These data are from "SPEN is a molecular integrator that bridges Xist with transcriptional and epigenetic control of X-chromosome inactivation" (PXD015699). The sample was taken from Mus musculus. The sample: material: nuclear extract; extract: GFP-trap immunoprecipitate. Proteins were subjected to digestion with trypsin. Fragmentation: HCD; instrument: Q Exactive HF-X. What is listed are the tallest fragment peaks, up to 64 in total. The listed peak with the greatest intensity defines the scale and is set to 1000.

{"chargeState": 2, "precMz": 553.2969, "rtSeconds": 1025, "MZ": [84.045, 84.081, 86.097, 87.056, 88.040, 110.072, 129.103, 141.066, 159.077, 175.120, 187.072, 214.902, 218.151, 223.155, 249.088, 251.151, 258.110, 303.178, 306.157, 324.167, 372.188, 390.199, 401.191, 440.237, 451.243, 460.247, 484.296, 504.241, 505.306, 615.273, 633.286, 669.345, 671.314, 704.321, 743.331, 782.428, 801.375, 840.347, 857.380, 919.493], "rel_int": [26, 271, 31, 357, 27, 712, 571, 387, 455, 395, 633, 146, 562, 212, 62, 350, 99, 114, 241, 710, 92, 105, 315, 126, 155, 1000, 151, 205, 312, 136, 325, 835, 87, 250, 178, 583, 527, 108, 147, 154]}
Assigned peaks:
- y1 +R, 175.120
- y2 +Q, 303.178
- y3 +H, 440.237
- y5 +TQ, 669.345
- y6 +L, 782.428
- y7 +H, 919.493
- y7^2+, 460.247
- b3 +SVH, 324.167
- y7-H2O^2+, 451.243
- b3-H2O, 306.157
- HL-CO internal, 223.155
- HL internal, 251.151
- imm Q-NH3, 84.045
- imm L/I, 86.097
- imm H, 110.072
Interpretation: SVHLTQHQR 99%
PTMs: none
Theoretical neutral mass: 1104.5788 Da
Explained intensity: 46%
Backbone bonds with an ion: 6 of 8
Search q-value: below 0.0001
Residues the ladder does not order: S1-V2, T5-Q6